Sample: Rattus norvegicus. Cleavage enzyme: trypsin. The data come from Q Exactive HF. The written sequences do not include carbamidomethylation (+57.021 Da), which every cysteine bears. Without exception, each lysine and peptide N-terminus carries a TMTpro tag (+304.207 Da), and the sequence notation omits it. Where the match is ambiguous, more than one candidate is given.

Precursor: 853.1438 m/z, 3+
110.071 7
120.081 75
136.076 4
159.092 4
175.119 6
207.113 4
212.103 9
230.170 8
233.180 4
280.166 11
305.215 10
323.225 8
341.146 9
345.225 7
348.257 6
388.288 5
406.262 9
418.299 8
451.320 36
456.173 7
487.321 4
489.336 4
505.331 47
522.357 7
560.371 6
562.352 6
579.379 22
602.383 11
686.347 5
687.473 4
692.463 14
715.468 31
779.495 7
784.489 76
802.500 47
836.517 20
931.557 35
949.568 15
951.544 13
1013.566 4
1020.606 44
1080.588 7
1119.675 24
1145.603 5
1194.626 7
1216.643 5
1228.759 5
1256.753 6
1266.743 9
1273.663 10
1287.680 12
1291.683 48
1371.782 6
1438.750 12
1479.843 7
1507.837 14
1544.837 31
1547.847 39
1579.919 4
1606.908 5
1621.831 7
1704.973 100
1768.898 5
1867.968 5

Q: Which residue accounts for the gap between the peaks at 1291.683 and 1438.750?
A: The match is phenylalanine (F): gap 147.067, residue mass 147.068.

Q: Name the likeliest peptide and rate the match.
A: TVPISFAVFPNEDGSLQK
Posterior probability: 99%
Other candidates: none

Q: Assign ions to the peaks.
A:
120.081	immonium F
212.103	internal PN
305.215	whole tag
341.146	internal PNE
406.262	b1
451.320	y1
456.173	internal PNED
487.321	b2-H2O
505.331	b2
562.352	y2-NH3
579.379	y2
602.383	b3
687.473	a4
692.463	y3
715.468	b4
779.495	y4
784.489	b5-H2O
802.500	b5
836.517	y5
931.557	b6-H2O
949.568	b6
951.544	y6
1020.606	b7
1080.588	y7
1119.675	b8
1194.626	y8
1266.743	b9
1273.663	y9-H2O
1291.683	y9
1438.750	y10

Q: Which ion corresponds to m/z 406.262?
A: That peak, m/z 406.262, is b1: the first residue (T), charge 1+.